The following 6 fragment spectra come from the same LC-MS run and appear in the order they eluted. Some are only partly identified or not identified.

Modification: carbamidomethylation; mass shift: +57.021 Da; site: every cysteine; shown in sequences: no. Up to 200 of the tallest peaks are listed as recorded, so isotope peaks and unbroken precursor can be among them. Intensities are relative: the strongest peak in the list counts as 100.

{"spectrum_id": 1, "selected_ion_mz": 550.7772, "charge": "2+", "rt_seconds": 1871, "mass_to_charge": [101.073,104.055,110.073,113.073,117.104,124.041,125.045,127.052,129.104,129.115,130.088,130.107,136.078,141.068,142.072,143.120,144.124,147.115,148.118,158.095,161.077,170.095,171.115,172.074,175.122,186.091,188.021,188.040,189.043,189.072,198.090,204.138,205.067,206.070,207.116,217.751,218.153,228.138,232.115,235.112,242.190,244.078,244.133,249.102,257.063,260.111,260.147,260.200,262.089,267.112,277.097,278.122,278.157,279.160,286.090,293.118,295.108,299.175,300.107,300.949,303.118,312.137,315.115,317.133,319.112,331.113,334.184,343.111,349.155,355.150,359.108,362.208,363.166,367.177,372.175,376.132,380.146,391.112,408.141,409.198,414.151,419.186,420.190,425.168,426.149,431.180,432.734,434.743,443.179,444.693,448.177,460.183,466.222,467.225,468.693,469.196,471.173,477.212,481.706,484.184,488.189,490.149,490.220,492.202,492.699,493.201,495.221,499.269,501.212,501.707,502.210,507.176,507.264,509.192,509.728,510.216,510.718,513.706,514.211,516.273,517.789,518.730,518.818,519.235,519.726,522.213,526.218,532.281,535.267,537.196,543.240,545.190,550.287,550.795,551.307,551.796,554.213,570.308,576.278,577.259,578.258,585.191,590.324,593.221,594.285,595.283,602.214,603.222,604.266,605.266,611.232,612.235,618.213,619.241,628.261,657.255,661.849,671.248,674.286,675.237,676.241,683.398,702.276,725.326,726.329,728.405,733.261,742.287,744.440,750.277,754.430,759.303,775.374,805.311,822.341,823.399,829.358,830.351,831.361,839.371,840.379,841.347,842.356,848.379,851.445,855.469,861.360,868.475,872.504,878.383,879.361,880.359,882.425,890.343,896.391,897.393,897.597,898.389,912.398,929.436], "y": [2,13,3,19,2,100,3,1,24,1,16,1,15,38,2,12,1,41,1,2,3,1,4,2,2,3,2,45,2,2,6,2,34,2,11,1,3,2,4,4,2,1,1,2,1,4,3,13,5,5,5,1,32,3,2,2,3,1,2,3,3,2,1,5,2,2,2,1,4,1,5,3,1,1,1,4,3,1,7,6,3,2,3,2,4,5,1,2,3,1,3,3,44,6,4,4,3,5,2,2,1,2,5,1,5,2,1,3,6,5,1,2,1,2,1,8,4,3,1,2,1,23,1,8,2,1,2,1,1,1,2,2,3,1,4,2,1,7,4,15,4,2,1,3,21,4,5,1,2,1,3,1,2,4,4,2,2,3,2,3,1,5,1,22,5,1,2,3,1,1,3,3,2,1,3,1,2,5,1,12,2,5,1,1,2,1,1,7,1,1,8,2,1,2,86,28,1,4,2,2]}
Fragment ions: nothing assigned
Potential peptides: unidentified

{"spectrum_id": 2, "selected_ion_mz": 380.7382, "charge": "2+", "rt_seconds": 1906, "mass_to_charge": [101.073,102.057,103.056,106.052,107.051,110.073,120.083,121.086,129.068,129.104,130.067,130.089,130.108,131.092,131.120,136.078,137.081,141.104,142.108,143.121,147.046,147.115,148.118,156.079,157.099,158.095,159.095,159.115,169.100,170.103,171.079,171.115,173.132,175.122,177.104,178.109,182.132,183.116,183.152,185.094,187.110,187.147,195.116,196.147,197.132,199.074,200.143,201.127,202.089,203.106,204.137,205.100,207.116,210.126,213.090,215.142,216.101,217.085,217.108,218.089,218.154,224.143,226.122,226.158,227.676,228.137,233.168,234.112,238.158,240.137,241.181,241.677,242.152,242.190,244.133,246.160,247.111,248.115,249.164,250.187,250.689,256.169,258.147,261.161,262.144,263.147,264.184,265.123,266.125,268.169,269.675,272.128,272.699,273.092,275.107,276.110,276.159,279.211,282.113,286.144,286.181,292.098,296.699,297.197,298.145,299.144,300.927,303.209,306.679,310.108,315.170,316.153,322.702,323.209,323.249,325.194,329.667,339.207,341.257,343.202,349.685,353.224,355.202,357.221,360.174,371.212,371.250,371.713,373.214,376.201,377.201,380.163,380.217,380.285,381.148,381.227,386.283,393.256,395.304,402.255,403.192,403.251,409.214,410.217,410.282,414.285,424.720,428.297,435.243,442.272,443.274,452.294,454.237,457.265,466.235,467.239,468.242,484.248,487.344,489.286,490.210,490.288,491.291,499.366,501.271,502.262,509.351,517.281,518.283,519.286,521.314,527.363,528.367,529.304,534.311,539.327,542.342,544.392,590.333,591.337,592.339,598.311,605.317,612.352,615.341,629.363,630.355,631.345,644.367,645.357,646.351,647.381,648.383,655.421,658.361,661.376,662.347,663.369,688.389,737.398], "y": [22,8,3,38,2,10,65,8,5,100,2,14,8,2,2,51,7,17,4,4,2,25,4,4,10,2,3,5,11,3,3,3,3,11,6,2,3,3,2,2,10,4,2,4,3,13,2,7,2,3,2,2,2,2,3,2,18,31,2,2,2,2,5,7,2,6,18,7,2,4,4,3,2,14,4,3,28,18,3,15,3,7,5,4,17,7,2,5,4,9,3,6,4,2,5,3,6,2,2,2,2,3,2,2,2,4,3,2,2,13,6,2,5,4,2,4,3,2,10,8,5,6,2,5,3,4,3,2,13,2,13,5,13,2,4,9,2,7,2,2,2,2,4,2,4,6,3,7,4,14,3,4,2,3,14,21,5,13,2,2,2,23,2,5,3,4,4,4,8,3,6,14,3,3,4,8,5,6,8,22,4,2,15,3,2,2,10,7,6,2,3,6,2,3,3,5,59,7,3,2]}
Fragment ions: 106.052: y1 | 234.112: y2 | 647.381: y6 | 242.190: b2 | 341.257: b3 | 428.297: b4 | 527.363: b5 | 264.184: b5++ | 655.421: b6 | 216.101: y2-H2O | 217.085: y2-NH3 | 315.170: y3-H2O | 316.153: y3-NH3 | 403.192: y4-NH3 | 501.271: y5-H2O | 502.262: y5-NH3 | 629.363: y6-H2O | 630.355: y6-NH3 | 323.249: b3-H2O | 410.282: b4-H2O | 509.351: b5-H2O | 499.366: a5 | 101.073: imm Q | 218.089: y2-NH3 iso1 | 528.367: b5 iso1 | 648.383: y6 iso1
Potential peptides:
- LKVSVQS: 0.75

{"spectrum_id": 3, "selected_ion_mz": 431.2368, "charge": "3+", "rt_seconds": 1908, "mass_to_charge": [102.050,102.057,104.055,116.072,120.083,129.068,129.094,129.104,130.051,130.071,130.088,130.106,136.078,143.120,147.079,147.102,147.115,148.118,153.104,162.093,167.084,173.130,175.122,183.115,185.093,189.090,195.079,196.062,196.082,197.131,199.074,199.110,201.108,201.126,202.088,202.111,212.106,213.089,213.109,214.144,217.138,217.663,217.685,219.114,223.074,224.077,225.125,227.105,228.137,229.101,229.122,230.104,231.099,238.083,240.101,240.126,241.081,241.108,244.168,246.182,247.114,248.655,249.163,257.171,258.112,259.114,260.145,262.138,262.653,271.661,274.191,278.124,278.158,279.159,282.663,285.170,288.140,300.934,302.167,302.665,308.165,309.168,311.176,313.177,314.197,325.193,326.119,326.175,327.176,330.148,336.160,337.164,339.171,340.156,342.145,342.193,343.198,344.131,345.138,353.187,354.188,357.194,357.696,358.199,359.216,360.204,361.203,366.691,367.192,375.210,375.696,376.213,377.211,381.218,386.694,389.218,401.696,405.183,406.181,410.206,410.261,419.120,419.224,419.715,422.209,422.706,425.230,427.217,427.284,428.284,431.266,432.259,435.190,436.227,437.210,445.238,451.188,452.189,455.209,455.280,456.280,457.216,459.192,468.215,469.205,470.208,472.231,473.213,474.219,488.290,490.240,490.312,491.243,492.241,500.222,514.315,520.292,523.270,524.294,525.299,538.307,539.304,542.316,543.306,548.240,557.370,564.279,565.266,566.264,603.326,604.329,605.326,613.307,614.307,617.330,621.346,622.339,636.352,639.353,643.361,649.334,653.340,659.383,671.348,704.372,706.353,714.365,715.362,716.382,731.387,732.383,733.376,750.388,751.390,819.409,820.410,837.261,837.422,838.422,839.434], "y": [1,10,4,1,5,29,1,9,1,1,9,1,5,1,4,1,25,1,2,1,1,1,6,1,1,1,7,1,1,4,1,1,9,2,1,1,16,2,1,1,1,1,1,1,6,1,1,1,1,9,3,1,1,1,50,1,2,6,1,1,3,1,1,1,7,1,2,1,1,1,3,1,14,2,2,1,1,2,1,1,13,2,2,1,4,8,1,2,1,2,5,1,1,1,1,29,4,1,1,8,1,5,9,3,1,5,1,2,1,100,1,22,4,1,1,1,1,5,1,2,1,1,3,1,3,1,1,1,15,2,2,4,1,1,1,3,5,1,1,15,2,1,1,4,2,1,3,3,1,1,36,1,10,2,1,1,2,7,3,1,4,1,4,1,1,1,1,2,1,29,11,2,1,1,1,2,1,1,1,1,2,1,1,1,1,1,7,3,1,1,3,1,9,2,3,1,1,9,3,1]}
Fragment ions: nothing assigned
Potential peptides: no confident match

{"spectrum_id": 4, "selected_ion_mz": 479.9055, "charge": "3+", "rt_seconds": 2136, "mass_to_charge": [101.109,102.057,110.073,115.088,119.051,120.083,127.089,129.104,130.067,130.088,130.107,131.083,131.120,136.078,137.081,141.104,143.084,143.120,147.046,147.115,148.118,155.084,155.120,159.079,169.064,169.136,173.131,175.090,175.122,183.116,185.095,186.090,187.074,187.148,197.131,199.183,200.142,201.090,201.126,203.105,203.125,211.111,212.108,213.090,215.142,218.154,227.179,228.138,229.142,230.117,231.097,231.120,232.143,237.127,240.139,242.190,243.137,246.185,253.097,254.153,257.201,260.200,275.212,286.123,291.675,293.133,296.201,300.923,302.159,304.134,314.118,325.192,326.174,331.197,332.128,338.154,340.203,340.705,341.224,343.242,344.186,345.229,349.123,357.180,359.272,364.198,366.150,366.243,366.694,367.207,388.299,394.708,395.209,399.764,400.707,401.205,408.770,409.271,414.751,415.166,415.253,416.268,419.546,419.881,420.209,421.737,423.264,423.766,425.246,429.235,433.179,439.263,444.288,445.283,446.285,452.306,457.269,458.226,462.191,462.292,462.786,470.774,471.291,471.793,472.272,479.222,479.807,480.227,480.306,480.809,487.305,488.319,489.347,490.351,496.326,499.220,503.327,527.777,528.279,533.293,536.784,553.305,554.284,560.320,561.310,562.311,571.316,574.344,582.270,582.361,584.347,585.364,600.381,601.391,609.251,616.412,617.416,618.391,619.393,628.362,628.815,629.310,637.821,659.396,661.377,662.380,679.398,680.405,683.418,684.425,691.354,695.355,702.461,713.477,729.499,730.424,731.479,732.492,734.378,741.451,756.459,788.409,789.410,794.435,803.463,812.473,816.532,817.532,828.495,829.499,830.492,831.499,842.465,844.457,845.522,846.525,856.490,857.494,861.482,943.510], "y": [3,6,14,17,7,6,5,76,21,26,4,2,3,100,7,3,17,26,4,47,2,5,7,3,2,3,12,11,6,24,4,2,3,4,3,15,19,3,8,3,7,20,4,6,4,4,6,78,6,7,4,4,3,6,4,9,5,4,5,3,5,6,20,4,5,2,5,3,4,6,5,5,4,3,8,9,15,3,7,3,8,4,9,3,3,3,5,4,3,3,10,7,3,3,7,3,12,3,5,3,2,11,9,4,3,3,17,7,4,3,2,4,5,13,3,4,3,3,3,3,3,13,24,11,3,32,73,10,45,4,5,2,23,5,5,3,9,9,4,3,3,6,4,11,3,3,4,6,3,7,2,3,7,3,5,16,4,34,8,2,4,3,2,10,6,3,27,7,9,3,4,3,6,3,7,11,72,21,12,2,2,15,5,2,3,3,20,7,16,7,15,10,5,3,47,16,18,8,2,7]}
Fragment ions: nothing assigned
Potential peptides: no confident match

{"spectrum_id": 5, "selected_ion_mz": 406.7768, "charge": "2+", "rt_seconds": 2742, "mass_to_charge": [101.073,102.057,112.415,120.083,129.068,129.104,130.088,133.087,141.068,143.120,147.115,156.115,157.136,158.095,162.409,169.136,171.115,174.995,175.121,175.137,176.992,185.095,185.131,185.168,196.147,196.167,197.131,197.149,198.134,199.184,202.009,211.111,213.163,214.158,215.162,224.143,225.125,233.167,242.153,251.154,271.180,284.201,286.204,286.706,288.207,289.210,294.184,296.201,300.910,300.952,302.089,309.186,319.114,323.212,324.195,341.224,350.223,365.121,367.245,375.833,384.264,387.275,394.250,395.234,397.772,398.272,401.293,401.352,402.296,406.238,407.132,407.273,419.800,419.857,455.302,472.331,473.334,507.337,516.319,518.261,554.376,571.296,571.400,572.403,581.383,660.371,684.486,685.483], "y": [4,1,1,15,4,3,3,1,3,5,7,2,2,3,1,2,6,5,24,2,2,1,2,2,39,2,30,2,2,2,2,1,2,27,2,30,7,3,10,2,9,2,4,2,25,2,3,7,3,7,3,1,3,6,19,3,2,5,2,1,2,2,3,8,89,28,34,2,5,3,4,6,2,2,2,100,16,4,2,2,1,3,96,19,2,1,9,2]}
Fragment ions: nothing assigned
Potential peptides: not identified

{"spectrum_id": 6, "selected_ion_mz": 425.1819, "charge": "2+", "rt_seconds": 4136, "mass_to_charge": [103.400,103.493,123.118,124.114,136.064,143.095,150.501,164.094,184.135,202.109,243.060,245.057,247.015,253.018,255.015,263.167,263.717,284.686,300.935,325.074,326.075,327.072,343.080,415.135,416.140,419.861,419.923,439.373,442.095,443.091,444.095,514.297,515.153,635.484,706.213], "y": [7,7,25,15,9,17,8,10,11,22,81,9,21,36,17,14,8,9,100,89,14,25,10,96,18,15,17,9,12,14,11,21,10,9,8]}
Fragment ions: nothing assigned
Potential peptides: unknown

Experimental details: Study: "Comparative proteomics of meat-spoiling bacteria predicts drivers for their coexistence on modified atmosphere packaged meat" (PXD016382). The sample: material: bacterial cells; medium: meat simulation medium; time: exponential growth phase. Enzyme used for proteolysis: trypsin. Tandem mass spectra were obtained on Q Exactive HF-X by means of HCD fragmentation.